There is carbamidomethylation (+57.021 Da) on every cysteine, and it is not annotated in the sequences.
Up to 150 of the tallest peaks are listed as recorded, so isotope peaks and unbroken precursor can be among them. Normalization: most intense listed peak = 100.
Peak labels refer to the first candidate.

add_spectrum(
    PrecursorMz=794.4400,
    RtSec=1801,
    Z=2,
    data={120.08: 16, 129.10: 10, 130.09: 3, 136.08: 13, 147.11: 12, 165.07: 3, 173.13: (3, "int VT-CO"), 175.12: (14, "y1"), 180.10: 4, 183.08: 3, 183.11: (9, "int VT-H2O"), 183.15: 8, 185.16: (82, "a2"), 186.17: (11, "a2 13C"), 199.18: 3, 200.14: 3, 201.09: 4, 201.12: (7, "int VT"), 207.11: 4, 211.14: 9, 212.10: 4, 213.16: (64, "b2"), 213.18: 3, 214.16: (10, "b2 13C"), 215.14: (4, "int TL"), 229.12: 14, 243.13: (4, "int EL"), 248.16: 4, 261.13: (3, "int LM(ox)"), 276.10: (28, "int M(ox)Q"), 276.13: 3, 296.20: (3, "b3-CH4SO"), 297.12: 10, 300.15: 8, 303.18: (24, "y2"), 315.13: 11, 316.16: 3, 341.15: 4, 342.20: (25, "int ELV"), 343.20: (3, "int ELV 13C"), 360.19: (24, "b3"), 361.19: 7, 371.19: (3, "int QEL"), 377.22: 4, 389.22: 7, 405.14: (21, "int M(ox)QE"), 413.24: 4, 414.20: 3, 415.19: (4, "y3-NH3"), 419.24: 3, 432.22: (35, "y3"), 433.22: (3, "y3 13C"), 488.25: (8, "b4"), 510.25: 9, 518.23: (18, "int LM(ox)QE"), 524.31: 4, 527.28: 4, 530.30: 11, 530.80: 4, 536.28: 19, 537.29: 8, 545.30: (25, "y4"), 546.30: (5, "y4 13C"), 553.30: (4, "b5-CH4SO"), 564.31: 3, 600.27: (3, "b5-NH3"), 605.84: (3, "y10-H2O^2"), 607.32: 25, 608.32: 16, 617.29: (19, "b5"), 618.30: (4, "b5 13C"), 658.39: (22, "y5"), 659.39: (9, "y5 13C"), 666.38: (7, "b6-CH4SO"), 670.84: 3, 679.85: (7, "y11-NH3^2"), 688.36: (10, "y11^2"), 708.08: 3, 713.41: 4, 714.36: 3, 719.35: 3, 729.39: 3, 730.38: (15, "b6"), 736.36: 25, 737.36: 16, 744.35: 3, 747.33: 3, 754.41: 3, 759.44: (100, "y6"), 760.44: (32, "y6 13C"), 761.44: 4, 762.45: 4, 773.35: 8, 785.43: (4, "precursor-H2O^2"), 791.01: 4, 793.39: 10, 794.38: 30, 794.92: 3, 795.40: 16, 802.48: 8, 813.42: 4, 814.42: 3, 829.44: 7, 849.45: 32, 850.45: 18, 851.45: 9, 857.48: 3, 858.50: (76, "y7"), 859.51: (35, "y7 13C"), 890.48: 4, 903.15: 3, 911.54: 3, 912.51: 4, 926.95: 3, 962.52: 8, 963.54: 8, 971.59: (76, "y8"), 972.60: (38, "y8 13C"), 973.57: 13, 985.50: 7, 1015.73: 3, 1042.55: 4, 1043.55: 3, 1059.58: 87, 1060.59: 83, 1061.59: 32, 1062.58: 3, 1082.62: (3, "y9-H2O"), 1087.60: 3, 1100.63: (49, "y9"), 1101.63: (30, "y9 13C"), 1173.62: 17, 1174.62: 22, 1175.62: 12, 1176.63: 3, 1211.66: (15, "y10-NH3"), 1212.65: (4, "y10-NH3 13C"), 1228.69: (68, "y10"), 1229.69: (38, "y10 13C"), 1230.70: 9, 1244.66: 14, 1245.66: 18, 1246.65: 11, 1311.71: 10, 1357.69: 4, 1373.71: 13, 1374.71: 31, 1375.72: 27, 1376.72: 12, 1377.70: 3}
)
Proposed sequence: VLM(ox)QELVTLIEQR
Estimated confidence: very strong
Runners-up: -
Elemental formula: C69H122N18O22S
Bond coverage: 11 of 12
Residues the ladder does not order: V1-L2

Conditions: Sample source (organism): Homo sapiens. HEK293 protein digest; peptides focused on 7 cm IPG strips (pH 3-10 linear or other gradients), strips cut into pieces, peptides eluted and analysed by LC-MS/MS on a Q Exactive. Sample details: run type: fraction series; strain: HEK293; material: cells; fraction: 09. Digestion of the proteins employed trypsin. Ion dissociation was performed by HCD.